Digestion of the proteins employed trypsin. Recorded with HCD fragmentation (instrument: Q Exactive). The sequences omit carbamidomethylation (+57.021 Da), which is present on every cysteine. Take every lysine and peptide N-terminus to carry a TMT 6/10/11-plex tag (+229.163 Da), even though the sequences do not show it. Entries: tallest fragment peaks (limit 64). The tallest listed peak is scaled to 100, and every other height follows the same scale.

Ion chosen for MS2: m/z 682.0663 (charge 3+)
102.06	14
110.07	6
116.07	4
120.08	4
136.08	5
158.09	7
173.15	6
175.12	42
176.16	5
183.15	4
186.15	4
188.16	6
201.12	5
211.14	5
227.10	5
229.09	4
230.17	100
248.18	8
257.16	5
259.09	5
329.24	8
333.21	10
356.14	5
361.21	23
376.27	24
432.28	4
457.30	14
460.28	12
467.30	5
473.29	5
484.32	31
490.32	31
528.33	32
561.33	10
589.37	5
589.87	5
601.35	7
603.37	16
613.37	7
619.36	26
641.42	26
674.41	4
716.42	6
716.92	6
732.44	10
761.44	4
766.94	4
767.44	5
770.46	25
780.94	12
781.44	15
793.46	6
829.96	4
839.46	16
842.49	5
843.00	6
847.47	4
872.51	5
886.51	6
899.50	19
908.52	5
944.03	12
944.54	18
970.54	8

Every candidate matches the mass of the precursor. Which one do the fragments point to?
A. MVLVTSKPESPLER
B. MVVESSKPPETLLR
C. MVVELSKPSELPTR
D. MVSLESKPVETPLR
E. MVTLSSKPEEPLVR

E
Matched b and y ion counts: 4 for A, 4 for B, 4 for C, 4 for D and 13 for E.

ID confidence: very high
Annotation:
230.17: cleaved tag
175.12: y1
484.32: y4
361.21: b1
603.37: b7++
839.46: y7
781.44: b10++ isotope
102.06: E immonium
460.28: b2
780.94: b10++
333.21: a1
561.33: b3
613.37: y5
158.09: y1-NH3
716.92: b9++ isotope
716.42: b9++
843.00: y13++ isotope
467.30: y4-NH3
356.14: internal-PEE
257.16: y2-NH3
842.49: y13++
674.41: b4
432.28: a2
761.44: b5
Further peaks fit a co-eluting peptide: VQALEEANNDLENK [z=3] - y1 376.27, b2 457.30, y2 490.32, b3 528.33, y3 619.36, b4 641.42, y4 732.44, b5 770.46, y5 847.47, b6 899.50, b7 970.54